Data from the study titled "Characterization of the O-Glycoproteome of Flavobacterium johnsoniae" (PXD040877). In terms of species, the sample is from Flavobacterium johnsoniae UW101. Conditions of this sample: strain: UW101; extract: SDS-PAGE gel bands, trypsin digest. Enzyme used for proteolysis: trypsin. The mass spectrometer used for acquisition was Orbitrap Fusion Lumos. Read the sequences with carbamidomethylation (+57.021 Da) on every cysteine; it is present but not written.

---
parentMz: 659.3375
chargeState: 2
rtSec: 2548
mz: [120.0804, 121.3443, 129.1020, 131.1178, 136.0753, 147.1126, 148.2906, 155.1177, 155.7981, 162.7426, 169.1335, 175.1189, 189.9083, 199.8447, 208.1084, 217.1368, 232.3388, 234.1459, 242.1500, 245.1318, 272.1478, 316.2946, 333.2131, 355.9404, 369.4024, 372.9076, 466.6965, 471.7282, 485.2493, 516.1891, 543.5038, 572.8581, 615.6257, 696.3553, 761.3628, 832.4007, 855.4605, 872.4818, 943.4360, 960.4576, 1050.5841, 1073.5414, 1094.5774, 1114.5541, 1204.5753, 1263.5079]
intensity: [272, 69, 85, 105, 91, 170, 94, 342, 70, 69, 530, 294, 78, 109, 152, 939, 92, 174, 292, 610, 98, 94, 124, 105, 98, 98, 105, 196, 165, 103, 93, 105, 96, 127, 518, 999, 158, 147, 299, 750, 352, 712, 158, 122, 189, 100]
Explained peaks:
* 175.1189 = y1 +R
* 485.2493 = y3 +FY
* 761.3628 = y5 +FE
* 832.4007 = y6 +A
* 960.4576 = y7 +Q
* 1073.5414 = y8 +I
* 1204.5753 = y9 +M
* 245.1318 = b2 +LM
* 943.4360 = y7-NH3
* 471.7282 = y7-H2O 2+
* 217.1368 = a2
* 242.1500 = int(IQ)
* 120.0804 = imm F
* 136.0753 = imm Y
Suggested sequence: LMIQAFEFYR
Confidence in the match: very high
Chemical formula: C63H92N14O15S; Calculated mass: 1316.6587 Da; Matched intensity: 59%; Cleavages seen: 7 of 9; From protein: Luciferase-like monooxygenase (Fjoh_1983, A5FIF4); Neutral mass: 1316.660 Da; Order not shown by the fragments: F6-E7, F8-Y9